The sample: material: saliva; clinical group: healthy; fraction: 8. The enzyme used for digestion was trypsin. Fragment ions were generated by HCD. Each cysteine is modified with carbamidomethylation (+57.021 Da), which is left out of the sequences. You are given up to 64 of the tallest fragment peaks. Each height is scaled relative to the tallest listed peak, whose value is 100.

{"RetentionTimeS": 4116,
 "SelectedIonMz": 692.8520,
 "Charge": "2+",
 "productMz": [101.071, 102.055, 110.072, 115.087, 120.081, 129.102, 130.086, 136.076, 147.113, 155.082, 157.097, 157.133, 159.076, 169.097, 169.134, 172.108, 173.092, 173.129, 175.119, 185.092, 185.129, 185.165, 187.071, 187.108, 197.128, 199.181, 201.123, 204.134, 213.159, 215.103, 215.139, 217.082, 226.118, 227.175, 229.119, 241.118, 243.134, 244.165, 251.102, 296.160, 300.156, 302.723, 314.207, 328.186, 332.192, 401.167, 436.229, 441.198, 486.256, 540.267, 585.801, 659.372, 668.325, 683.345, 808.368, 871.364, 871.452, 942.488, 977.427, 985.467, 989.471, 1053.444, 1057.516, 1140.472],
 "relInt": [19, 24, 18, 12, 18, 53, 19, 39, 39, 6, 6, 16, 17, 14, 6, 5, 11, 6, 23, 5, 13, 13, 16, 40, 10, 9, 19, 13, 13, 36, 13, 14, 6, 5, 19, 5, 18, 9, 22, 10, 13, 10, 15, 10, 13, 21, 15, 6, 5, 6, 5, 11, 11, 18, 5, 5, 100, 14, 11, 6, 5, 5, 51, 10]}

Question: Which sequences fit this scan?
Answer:
1. VDIN[Deamidated]APDVEVQGK, 99%

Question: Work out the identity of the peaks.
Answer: 871.452: y8, 129.102: y1-H2O, 1057.516: y10, 187.108: a2, 147.113: y1, 215.103: b2, 102.055: imm. E, 101.071: imm. Q, 130.086: y1-NH3, 436.229: y8^2, 942.488: y9, 332.192: y3, 300.156: int. IN[Deamidated]A, 204.134: y2, 668.325: int. PDVEVQ, 659.372: y6, 328.186: b3, 540.267: int. PDVEV, 441.198: int. PDVE, 585.801: y11^2, 808.368: b8-NH3

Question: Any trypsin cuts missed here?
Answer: Zero.

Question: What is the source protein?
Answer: Neuroblast differentiation-associated protein AHNAK (AHNAK, Q09666), residues 3385 to 3397.